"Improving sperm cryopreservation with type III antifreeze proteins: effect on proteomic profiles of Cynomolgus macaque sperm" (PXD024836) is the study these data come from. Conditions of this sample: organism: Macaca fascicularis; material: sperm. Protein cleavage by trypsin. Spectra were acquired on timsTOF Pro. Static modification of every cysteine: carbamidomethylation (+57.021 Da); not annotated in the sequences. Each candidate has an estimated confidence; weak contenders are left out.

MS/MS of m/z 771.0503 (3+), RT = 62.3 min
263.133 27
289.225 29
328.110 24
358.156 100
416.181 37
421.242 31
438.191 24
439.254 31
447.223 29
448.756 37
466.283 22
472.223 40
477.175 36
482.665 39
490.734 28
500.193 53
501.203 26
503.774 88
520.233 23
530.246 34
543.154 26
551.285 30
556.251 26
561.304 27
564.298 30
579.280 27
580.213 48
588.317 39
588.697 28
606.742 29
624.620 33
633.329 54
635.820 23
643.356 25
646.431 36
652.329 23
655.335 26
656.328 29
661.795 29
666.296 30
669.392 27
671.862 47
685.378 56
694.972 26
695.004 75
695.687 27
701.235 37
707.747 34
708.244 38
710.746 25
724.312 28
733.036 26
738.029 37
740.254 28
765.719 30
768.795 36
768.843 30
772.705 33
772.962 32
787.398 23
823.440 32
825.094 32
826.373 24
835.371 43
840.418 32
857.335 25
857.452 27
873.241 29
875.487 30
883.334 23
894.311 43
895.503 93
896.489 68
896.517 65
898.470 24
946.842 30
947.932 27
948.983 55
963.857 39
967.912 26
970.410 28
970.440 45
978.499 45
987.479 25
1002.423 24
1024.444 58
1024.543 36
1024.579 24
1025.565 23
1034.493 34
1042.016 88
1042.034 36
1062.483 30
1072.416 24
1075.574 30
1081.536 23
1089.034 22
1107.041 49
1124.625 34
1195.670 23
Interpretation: VEEGPSEEIFAVEPLPHLYR (highly likely, 90%)
Neutral mass: 2310.129 Da
Residues the ladder does not order: P5-E8, I9-V12, P14-P16, H17-L18, Y19-R20
Labelled peaks:
b3 358.156
y8-H2O++ 503.774
y4 588.317
y19+++ 738.029
b8 857.335
y7 895.503
y16++ 948.983
b18++ 987.479
y8 1024.543
y18++ 1042.016